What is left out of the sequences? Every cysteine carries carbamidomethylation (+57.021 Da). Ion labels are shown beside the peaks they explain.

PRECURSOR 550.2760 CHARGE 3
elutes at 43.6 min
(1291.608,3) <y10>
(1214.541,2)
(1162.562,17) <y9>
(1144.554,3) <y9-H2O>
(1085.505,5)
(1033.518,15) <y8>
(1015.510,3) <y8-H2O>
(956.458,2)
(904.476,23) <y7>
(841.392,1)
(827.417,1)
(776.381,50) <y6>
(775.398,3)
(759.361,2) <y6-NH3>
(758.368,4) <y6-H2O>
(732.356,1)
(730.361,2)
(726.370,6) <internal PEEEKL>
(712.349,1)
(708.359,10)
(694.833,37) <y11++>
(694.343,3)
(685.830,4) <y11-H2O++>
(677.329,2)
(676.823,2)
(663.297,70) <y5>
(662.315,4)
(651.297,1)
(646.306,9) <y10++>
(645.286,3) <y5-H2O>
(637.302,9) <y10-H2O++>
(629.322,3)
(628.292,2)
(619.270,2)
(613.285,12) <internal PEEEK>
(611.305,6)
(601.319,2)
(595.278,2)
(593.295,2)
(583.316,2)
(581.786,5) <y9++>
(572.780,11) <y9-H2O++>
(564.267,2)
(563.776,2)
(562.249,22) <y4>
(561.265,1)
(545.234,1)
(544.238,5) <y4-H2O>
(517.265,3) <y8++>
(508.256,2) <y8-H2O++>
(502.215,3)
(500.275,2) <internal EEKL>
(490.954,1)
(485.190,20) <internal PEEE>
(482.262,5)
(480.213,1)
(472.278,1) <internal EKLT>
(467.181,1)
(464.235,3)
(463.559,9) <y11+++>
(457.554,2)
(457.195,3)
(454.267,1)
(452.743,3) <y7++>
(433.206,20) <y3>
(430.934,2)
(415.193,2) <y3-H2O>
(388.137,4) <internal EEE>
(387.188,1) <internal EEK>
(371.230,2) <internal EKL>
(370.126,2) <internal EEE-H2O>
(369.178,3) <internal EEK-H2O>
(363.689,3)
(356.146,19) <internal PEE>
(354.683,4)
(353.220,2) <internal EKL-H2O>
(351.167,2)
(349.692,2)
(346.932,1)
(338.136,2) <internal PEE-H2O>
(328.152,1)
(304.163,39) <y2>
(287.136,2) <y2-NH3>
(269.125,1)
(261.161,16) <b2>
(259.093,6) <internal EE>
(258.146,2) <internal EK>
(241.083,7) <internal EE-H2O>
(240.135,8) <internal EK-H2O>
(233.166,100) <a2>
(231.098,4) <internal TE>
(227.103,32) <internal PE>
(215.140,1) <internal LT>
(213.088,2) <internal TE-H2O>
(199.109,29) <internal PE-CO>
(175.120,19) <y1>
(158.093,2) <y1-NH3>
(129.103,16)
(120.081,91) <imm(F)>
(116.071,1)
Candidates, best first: {"FLPEEEKLTEQ(deam)ER": 0.99}
Mods: deamidation on Q11 | Molecular formula: C72H113N17O27 | Calculated monoisotopic mass: 1647.7992 Da | Intensity explained: 86% | Bond coverage: 11 of 12 | Taxon: Homo sapiens | Order taken from the database: F1-L2

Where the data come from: Biological source: Homo sapiens. The sample was digested using trypsin. Frag. method: HCD.